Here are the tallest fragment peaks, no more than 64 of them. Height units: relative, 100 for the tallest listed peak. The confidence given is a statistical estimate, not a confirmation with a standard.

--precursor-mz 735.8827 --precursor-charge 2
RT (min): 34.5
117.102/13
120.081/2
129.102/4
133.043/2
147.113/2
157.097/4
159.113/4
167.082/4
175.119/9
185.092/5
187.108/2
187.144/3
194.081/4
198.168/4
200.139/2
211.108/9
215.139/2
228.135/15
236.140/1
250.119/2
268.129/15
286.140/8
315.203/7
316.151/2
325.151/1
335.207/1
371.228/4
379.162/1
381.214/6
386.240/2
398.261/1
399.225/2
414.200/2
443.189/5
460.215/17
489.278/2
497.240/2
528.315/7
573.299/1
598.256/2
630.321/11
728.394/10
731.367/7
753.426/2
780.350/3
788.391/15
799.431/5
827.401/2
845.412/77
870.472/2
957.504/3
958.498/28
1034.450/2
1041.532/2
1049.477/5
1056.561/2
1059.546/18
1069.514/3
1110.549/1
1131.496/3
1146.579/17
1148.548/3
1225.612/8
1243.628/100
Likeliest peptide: VQPSTIGGTGLP[+15.9949]GDR
How sure: likely
Fragment assignments:
| m/z | ion |
|---|---|
| 175.119 | y1 |
| 460.215 | y4 |
| 573.299 | y5 |
| 630.321 | y6 |
| 731.367 | y7 |
| 788.391 | y8 |
| 845.412 | y9 |
| 958.498 | y10 |
| 1059.546 | y11 |
| 1146.579 | y12 |
| 1243.628 | y13 |
| 228.135 | b2 |
| 443.189 | y4-NH3 |
| 827.401 | y9-H2O |
| 414.200 | y9-H2O(2+) |
| 1041.532 | y11-H2O |
| 1225.612 | y13-H2O |
| 211.108 | b2-NH3 |
| 200.139 | a2 |
| 157.097 | internal PS-CO |
| 167.082 | internal PS-H2O |
| 185.092 | internal PS |
| 187.144 | internal TI-CO |
| 215.139 | internal TI |
| 268.129 | internal PST-H2O |
| 286.140 | internal PST |
| 399.225 | internal PSTI |

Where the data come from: This one is from Schistosoma mansoni. Recorded for this sample: material: esophageal fragment; time: adult, 45 days after mouse infection. The enzyme used for digestion was trypsin.